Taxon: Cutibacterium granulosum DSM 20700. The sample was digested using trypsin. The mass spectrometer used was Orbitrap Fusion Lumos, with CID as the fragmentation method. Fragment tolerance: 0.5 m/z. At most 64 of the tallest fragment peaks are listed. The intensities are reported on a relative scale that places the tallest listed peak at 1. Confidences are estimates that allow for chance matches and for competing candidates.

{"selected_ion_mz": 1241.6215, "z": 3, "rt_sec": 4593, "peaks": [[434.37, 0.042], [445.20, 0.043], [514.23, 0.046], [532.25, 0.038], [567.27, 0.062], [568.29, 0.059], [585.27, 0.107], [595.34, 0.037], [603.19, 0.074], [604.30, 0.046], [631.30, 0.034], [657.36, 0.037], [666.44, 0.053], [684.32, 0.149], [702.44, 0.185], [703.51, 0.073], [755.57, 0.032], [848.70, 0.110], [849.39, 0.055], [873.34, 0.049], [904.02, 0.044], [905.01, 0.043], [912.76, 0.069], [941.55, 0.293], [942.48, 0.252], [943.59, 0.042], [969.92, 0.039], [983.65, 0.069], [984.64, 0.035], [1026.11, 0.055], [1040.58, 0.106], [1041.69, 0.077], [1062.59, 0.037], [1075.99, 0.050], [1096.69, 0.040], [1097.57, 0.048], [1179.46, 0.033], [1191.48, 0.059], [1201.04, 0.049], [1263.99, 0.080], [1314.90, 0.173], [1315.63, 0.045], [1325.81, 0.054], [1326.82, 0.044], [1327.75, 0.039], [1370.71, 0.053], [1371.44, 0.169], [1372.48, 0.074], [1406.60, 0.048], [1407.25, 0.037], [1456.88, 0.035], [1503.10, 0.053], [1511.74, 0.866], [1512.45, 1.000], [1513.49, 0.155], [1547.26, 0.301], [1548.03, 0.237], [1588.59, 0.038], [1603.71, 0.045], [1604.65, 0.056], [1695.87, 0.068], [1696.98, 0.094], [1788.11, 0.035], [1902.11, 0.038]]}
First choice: VSSDELAPLALTFDDVLLQPEESNVVPSHADTGTR [good, 90%]
Modifications: none; Chemical formula: C161H256N42O59; Precursor mass error: +2.8 ppm; Matched intensity: 40%; Cleavages seen: 11 of 34; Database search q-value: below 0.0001; Protein: Inosine-5'-monophosphate dehydrogenase (guaB, U1EX47); Precursor neutral mass: 3721.843 Da; Order not fixed by the main ion series: V1-E5, P8-A10, F13-L18, P20-V25, P27-D31, T32-R35
Fragment annotation:
y4 434.37
y9 941.55
y10 +V 1040.58
y16^2+ 848.70
y17^2+ +Q 912.76
y23^2+ 1263.99
y25^2+ +LT 1370.71
y28^2+ +PLA 1511.74
y29^2+ +A 1547.26
y30^2+ +L 1603.71
b6 631.30
b7 +A 702.44
b10 +PLA 983.65
b11 +L 1096.69
y5-NH3 532.25
b7-H2O or y19^3+ 684.32
b7 isotope 703.51
b10 isotope 984.64
y10 isotope 1041.69